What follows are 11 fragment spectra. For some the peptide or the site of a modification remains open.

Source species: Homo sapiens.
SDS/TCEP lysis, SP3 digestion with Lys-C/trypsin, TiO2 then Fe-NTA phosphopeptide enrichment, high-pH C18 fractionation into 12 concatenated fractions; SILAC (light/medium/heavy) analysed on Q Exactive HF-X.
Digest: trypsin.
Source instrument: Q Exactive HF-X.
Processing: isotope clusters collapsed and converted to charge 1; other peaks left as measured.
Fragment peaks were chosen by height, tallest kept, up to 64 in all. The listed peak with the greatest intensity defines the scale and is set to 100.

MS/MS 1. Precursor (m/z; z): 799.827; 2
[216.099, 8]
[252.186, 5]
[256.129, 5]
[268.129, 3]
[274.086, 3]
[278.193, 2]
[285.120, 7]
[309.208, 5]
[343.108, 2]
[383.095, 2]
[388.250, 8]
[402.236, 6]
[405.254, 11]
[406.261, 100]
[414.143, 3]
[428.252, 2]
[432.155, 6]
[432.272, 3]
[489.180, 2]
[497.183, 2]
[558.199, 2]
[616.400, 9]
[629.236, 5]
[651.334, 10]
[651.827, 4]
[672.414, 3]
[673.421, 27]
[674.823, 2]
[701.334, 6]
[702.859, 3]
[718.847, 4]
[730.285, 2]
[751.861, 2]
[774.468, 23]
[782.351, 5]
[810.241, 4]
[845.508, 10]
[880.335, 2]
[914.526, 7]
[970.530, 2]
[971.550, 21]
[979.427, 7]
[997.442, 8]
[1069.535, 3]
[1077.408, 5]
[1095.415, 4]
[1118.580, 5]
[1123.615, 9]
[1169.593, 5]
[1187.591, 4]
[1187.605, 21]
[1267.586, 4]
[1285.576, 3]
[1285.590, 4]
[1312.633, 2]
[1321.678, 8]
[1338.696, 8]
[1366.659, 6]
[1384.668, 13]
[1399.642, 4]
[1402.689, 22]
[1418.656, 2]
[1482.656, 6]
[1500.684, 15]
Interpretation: TNS(+79.97)M(+15.99)GS(+79.97)ATGPLPGTK(+4.03) [fairly confident, 95%]
Bonds covered: 10 of 14 | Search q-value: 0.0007 | From protein: Zinc finger protein 609 (ZNF609, O15014) | Measured neutral mass: 1597.639 Da | Order not shown by the fragments: T1-N2, G5-S6, P10-L11, T14-K15
Matched peaks: 406.261 y(4), 673.421 y(7), 774.468 y(8), 971.550 y(11)-H3PO4, 845.508 y(9), 616.400 y(6), 388.250 y(4)-H2O, 216.099 b(2), 914.526 y(10)-H3PO4, 285.120 b(3)-H3PO4, 432.155 b(4)-H3PO4, 309.208 y(3), 252.186 y(2), 256.129 internal-TGP, 1118.580 y(12)-H3PO4, 1095.415 b(11)-H3PO4, 1399.642 y(14)-H3PO4, 1069.535 y(11), 1285.576 y(13)-H3PO4, 489.180 b(5)-H3PO4, 383.095 b(3)

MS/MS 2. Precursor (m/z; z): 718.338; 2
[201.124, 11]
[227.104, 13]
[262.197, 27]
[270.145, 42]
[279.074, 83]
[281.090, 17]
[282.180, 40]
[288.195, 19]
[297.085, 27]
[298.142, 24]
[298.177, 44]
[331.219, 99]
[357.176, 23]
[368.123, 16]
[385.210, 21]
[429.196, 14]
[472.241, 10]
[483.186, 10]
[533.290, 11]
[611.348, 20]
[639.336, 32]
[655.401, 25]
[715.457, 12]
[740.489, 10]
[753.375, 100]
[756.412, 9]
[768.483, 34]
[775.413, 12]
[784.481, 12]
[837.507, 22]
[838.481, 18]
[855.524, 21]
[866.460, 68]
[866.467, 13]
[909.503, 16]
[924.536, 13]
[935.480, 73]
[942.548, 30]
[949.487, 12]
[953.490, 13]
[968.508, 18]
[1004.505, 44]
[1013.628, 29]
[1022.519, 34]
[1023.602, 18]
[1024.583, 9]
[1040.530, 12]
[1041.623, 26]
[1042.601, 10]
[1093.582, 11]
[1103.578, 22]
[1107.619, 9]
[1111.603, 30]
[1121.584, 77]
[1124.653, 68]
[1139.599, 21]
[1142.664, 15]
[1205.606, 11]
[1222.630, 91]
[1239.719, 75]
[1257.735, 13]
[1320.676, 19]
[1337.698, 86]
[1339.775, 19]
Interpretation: R(+6.02)VS(+79.97)PLNLSSVT(+79.97)P [confident, 99%]
Bonds covered: 8 of 11 | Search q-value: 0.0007 | From protein: Cell division cycle protein 23 homolog (CDC23, Q9UJX2) | Measured neutral mass: 1434.661 Da | Order not shown by the fragments: R1-V2, P4-L5, T11-P12
Matched peaks: 753.375 b(6), 331.219 b(3)-H3PO4, 1222.630 b(11)-H3PO4, 279.074 y(2)-H2O, 1121.584 b(10)-H2O, 935.480 b(8)-H2O, 866.460 b(7), 298.177 y(3)-H3PO4, 768.483 b(7)-H3PO4, 1022.519 b(9)-H2O, 639.336 b(5), 942.548 b(9)-H3PO4, 1111.603 a(10), 297.085 y(2), 262.197 b(2), 1041.623 b(10)-H3PO4, 655.401 b(6)-H3PO4, 1139.599 b(10), 385.210 y(4)-H3PO4, 855.524 b(8)-H3PO4, 281.090 internal-VT(+79.97), 368.123 internal-SVT(+79.97), 909.503 y(9)-H3PO4, 429.196 b(3), 953.490 b(8), 1040.530 b(9), 201.124 internal-LS, 472.241 y(5)-H3PO4, 483.186 y(4)

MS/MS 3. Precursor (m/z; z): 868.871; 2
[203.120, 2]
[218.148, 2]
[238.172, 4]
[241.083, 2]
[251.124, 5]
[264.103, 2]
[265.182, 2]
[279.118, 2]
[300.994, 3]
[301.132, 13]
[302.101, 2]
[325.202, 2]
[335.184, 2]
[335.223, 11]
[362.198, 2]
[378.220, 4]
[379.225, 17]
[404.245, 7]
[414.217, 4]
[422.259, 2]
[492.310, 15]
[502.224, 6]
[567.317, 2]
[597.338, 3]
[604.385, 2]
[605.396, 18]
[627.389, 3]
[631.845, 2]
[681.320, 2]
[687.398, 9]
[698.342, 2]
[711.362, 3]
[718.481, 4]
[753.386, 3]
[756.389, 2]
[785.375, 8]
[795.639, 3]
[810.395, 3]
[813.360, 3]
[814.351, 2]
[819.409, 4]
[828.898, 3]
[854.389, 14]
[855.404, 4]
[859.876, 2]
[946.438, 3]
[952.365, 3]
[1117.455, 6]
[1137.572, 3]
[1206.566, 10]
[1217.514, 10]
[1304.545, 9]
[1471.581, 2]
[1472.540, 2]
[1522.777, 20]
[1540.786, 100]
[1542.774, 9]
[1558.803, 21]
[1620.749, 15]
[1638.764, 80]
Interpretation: FMEQS(+79.97)R(+6.02)SPSVS(+79.97)PSK(+4.03) [doubtful, 30%] / FMEQSR(+6.02)S(+79.97)PSVS(+79.97)PSK(+4.03) [doubtful, 30%] / FMEQS(+79.97)R(+6.02)SPS(+79.97)VSPSK(+4.03) [doubtful, 10%] / FMEQSR(+6.02)S(+79.97)PS(+79.97)VSPSK(+4.03) [doubtful, 10%]
Positional isomers that this scan does not fully resolve.
From protein: Syndetin (VPS50, Q96JG6) | Measured neutral mass: 1735.727 Da
Matched peaks for the leading candidate: 854.389 b(7)-H3PO4, 335.223 y(3), 1217.514 b(10)-H2O, 1304.545 b(11)-H3PO4, 687.398 y(7)-H3PO4, 785.375 y(7), 404.245 y(4)-H3PO4, 502.224 y(4), 251.124 a(2), 238.172 y(2), 952.365 b(7), 859.876 precursor-H2O^2, 279.118 b(2)

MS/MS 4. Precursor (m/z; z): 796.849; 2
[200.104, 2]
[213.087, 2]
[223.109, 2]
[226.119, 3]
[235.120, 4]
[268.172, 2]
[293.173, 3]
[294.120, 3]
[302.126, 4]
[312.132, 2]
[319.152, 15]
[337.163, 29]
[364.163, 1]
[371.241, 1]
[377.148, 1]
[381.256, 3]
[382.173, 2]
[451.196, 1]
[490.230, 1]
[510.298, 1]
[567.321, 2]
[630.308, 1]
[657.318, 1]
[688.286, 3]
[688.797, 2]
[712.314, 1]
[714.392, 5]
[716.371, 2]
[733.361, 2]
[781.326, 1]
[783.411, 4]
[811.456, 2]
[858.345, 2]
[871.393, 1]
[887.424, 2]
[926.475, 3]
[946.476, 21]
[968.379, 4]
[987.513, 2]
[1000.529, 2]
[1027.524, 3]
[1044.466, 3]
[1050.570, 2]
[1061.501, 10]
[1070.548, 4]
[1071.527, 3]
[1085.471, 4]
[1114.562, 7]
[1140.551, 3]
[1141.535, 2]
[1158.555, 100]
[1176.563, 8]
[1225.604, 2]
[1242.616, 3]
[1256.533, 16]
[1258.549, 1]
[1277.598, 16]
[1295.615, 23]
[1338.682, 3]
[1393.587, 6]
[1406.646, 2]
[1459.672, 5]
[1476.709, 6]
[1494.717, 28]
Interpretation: AQHPDYS(+79.97)FGELSR(+6.02) [confident, 99%]
Bonds covered: 9 of 12 | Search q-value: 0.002 | From protein: Protein polybromo-1 (PBRM1, Q86U86) | Measured neutral mass: 1591.683 Da | Order not shown by the fragments: A1-Q2, P4-D5, S12-R13
Matched peaks: 1158.555 y(10)-H3PO4, 337.163 b(3), 1295.615 y(11)-H3PO4, 946.476 y(8)-H3PO4, 1256.533 y(10), 319.152 b(3)-H2O, 1061.501 y(9)-H3PO4, 1393.587 y(11), 714.392 y(6), 783.411 y(7)-H3PO4, 235.120 internal-HP, 381.256 y(3), 688.286 y(11)-H2O^2, 1044.466 y(8), 567.321 y(5), 200.104 b(2), 268.172 y(2), 213.087 internal-PD, 781.326 b(7)-H3PO4, 712.314 b(6), 510.298 y(4)

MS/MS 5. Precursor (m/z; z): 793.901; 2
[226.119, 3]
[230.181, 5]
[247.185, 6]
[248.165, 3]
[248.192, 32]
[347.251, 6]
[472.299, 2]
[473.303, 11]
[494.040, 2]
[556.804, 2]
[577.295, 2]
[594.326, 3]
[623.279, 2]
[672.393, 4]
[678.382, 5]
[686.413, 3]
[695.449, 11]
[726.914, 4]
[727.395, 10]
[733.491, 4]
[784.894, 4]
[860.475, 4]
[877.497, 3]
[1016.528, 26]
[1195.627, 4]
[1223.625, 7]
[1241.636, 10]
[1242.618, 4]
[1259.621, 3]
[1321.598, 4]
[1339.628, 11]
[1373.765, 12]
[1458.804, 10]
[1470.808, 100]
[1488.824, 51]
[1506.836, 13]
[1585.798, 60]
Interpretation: R(+6.02)ALPNNTSSS(+79.97)PQPK(+4.03) [leaning, 75%] / R(+6.02)ALPNNTSS(+79.97)SPQPK(+4.03) [doubtful, 10%]
Positional isomers that this scan does not fully resolve.
From protein: Cellular tumor antigen p53 (TP53, P04637) | Measured neutral mass: 1585.787 Da
Matched peaks for the leading candidate: 248.192 y(2), 1016.528 b(10)-H3PO4, 473.303 y(4), 1339.628 b(12), 1241.636 b(12)-H3PO4, 347.251 b(3), 230.181 y(2)-H2O, 784.894 precursor-H2O^2, 860.475 b(8), 1321.598 b(12)-H2O, 672.393 b(6), 623.279 y(5)-NH3

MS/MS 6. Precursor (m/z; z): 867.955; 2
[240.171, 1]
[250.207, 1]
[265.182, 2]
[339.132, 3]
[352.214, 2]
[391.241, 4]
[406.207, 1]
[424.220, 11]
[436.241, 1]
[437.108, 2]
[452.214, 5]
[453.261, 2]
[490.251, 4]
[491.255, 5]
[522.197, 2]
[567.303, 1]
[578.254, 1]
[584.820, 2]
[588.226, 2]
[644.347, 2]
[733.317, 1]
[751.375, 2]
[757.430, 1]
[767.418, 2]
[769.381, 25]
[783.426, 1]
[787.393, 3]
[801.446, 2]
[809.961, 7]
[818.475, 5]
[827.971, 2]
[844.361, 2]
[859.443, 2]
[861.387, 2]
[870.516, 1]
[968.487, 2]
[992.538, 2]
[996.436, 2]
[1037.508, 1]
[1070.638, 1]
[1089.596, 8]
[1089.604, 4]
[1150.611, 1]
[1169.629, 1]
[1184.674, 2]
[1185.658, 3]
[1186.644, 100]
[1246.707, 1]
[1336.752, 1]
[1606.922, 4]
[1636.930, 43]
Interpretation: VER(+6.02)PSS(+79.97)LLSLNTSNK(+4.03) [tentative, 60%] / VER(+6.02)PS(+79.97)SLLSLNTSNK(+4.03) [doubtful, 30%]
Positional isomers that this scan does not fully resolve.
From protein: Unconventional myosin-IXa (MYO9A, B2RTY4) | Measured neutral mass: 1733.895 Da
Matched peaks for the leading candidate: 391.241 b(3), 968.487 b(8), 1184.674 b(11)-H3PO4, 453.261 y(4), 644.347 b(6)-H3PO4, 859.443 precursor-NH3^2, 352.214 y(3), 767.418 y(7), 265.182 y(2), 870.516 b(8)-H3PO4, 567.303 y(5), 757.430 b(7)-H3PO4, 1037.508 b(9)-H2O, 1070.638 b(10)-H3PO4, 1150.611 b(10)-H2O, 436.241 y(4)-NH3, 1246.707 y(12)-H3PO4

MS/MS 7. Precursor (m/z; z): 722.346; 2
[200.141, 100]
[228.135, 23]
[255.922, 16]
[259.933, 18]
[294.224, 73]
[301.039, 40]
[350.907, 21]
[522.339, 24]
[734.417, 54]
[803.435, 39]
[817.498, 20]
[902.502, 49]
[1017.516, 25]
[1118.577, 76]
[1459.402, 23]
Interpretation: NLTDVS(+79.97)PDLDIR(+6.02) [leaning, 80%]
Measured neutral mass: 1442.677 Da
Matched peaks: 200.141 a(2), 1118.577 y(10)-H3PO4, 294.224 y(2), 734.417 y(6), 902.502 y(8)-H3PO4, 803.435 y(7)-H3PO4, 1017.516 y(9)-H3PO4, 522.339 y(4), 228.135 b(2)

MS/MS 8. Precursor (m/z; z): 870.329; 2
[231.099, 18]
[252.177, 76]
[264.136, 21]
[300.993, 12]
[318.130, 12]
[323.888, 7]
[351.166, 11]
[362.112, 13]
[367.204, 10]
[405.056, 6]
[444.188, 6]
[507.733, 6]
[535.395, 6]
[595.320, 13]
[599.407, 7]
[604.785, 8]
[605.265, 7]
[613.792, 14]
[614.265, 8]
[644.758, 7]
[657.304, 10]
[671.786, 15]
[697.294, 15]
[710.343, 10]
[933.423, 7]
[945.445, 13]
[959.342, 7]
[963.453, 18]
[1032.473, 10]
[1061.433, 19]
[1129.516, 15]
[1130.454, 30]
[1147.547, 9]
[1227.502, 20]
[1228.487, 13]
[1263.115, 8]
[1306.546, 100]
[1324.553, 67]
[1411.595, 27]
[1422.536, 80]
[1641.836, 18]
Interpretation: TESPPS(+79.97)PSS(+79.97)DVEDAR(+6.02) [tentative, 60%] / TESPPS(+79.97)PS(+79.97)SDVEDAR(+6.02) [doubtful, 35%]
Positional isomers that this scan does not fully resolve.
From protein: Leucine zipper putative tumor suppressor 2 (LZTS2, Q9BRK4) | Measured neutral mass: 1738.643 Da
Matched peaks for the leading candidate: 1422.536 y(12), 252.177 y(2), 1324.553 y(12)-H3PO4, 1130.454 y(10)-H3PO4, 1411.595 y(13)-H3PO4, 1227.502 y(11)-H3PO4, 1061.433 y(9), 963.453 y(9)-H3PO4, 231.099 b(2), 362.112 internal-PPS(+79.97), 595.320 y(5), 318.130 b(3), 710.343 y(6), 367.204 y(3)

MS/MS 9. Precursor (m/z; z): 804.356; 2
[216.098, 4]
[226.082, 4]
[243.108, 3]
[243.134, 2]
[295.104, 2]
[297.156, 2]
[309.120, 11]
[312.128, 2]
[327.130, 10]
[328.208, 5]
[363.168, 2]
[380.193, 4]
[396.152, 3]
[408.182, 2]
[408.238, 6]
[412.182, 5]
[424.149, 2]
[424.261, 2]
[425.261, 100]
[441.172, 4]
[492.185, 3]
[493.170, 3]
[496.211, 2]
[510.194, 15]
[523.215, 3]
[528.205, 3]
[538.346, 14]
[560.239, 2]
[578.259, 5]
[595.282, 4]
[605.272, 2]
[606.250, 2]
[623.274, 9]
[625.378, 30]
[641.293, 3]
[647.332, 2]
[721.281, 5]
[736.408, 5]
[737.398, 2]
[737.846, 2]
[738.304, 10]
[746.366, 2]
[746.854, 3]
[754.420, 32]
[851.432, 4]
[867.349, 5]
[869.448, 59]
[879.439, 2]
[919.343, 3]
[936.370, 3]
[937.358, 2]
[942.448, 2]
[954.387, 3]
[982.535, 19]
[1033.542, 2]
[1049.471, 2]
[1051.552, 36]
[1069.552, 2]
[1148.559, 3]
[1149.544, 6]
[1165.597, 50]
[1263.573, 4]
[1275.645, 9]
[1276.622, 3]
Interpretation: ESQNS(+79.97)LDESLPFR(+6.02) [confident, 99%]
Bonds covered: 8 of 12 | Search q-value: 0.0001 | From protein: Putative RNA polymerase II subunit B1 CTD phosphatase RPAP2 (RPAP2, Q8IXW5) | Measured neutral mass: 1606.697 Da | Order not shown by the fragments: E1-Q3, N4-S5, F12-R13
Matched peaks: 425.261 y(3), 869.448 y(7), 1165.597 y(10)-H3PO4, 1051.552 y(9)-H3PO4, 754.420 y(6), 625.378 y(5), 982.535 y(8), 538.346 y(4), 327.130 b(3)-H2O, 408.238 y(3)-NH3, 736.408 y(6)-H2O, 328.208 y(2), 1263.573 y(10), 216.098 internal-SQ, 441.172 b(4)-H2O, 851.432 y(7)-H2O, 243.108 internal-QN, 641.293 b(6)-H3PO4, 528.205 b(5)-H3PO4, 737.398 y(6)-NH3, 647.332 y(11)-H3PO4^2

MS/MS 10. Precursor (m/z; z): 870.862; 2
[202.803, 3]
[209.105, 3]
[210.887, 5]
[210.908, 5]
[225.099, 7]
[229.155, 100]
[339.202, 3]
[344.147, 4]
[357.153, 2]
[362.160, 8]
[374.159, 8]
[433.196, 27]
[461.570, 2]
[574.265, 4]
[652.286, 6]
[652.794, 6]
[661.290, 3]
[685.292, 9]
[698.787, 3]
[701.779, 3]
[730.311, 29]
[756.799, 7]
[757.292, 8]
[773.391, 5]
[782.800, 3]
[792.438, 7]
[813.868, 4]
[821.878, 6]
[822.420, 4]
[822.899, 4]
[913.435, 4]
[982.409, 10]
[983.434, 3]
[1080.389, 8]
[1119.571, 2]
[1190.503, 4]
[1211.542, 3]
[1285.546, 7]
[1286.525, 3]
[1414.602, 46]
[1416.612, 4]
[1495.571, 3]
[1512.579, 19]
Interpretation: SHHAPMS(+79.97)PGSSGGGGQPL [fairly confident, 85%]
Bonds covered: 6 of 17 | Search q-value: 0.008 | From protein: AT-rich interactive domain-containing protein 1A (ARID1A, O14497) | Measured neutral mass: 1739.709 Da | Order not shown by the fragments: S1-H2, P5-M6, P8-Q16, P17-L18
Matched peaks: 229.155 y(2), 1414.602 b(16)-H3PO4, 730.311 b(7)-H3PO4, 433.196 b(4), 1512.579 b(16), 362.160 b(3), 756.799 b(16)^2, 225.099 b(2), 821.878 precursor-H3PO4^2, 913.435 y(11), 344.147 b(3)-H2O, 661.290 b(6), 209.105 internal-HA, 1286.525 b(15)-H3PO4, 339.202 y(3)-H2O

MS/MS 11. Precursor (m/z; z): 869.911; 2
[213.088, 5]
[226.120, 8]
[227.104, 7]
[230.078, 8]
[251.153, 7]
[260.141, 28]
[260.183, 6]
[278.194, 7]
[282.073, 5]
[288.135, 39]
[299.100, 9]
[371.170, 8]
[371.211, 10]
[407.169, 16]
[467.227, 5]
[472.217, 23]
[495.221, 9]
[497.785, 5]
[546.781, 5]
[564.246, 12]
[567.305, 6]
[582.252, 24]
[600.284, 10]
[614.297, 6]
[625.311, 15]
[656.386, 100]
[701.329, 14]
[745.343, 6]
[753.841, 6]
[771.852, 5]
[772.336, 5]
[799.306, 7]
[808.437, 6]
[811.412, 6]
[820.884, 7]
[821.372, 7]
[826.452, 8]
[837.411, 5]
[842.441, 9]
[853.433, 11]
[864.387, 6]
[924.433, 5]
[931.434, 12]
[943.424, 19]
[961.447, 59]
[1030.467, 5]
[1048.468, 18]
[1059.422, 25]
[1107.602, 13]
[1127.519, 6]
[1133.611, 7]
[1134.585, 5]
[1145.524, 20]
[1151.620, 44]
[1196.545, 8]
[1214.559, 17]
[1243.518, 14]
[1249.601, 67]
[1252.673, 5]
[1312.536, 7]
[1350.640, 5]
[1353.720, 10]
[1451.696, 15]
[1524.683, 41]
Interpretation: TWTTPEVTS(+79.97)PPPSPR(+6.02) [tentative, 55%] / TWTTPEVT(+79.97)SPPPSPR(+6.02) [doubtful, 30%]
Positional isomers that this scan does not fully resolve.
From protein: Rab9 effector protein with kelch motifs (RABEPK, Q7Z6M1) | Measured neutral mass: 1737.807 Da
Matched peaks for the leading candidate: 656.386 y(6), 1249.601 y(11), 1151.620 y(11)-H3PO4, 288.135 b(2), 260.141 a(2), 472.217 b(4)-H2O, 625.311 y(11)^2, 1451.696 y(13), 1353.720 y(13)-H3PO4, 371.170 b(3)-H2O, 826.452 y(8)-H3PO4, 278.194 y(2), 227.104 internal-PE, 260.183 y(2)-H2O, 924.433 y(8), 1252.673 y(12)-H3PO4, 1350.640 y(12)